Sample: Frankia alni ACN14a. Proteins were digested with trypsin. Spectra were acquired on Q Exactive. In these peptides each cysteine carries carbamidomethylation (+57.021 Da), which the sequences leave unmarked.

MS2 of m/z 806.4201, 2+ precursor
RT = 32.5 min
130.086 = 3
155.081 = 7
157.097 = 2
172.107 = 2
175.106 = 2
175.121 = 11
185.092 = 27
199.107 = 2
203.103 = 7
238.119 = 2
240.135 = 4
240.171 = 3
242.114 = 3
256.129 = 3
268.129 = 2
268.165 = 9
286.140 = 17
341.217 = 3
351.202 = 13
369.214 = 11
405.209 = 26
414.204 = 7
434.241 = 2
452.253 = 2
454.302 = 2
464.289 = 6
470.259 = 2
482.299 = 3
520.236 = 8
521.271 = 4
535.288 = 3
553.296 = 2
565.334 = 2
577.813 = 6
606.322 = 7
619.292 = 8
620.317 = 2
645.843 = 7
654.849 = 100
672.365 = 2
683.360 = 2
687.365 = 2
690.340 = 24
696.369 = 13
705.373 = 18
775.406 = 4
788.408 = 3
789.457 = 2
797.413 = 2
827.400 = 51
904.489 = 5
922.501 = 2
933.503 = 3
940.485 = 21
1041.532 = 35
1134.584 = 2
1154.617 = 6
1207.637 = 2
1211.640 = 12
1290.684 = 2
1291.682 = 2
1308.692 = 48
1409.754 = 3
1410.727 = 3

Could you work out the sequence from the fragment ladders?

Precursor at m/z 806.4201 and 2+, hence neutral mass 1610.826 Da.

y series, read from the C-terminus, beginning at water plus a proton (19.018):
y1 175.121: +156.103 = R
y3 405.209: +230.088 = possibly E + T (order not shown)
y4 520.236: +115.027 = D
y6 690.340: +170.104 = possibly A + V, or G + L/I (order not shown)
y7 827.400: +137.060 = H
y8 940.485: +113.085 = L/I
y9 1041.532: +101.047 = T
y10 1154.617: +113.085 = L/I
y11 1211.640: +57.023 = G
y13 1409.754: +198.114 = possibly P + T (order not shown)
Between the last y ion and the whole peptide (MH+): 202.08 = possibly A + M, or D + S, or T + T (order not shown)

The b ladder begins at 1.007 (a proton) and is read from the N-terminus:
b2 203.103: +202.096 = possibly A + M, or T + T (order not shown)
b 922.501: +719.398 = a stretch of undetermined residues
b 1207.637: +285.136 = possibly E + R, or V + W (order not shown)
b 1308.692: +101.055 = T
How far from the last b ion to MH+ minus water? 285.13 = possibly E + R, or V + W (order not shown)

Joining the ladders at b 1308.692 and y 175.121: 129.03 = E

Partial sequence: <202.096><198.114>GLTLH<170.104>DTER. L is written for L/I.

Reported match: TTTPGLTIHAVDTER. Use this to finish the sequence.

202.096 = TT (calculated 202.095)
198.114 = TP (calculated 198.100)
170.104 = AV (calculated 170.106)
The peptide's calculated mass is 1610.826 Da.

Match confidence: 99%
Identified fragments: y_1 (175.121); y_3 (405.209); y_4 (520.236); y_6 (690.340); y_7 (827.400); y_7++ (414.204); y_8 (940.485); y_9 (1041.532); y_9++ (521.271); y_10 (1154.617); y_10++ (577.813); y_11 (1211.640); y_11++ (606.322); y_13 (1409.754); y_13++ (705.373); b_2 (203.103); b_9 (922.501); b_12 (1207.637); b_13 (1308.692); b_13++ (654.849); y_13-H2O++ (696.369); b_2-H2O (185.092); b_3-H2O (286.140); b_6-H2O (553.296); b_9-H2O (904.489); b_13-H2O++ (645.843); a_2 (175.106); precursor-H2O++ (797.413); PG internal (155.081); TP internal (199.107); TPG-H2O internal (238.119); TPG internal (256.129); PGL internal (268.165); TPGL internal (369.214); PGLTI internal (482.299)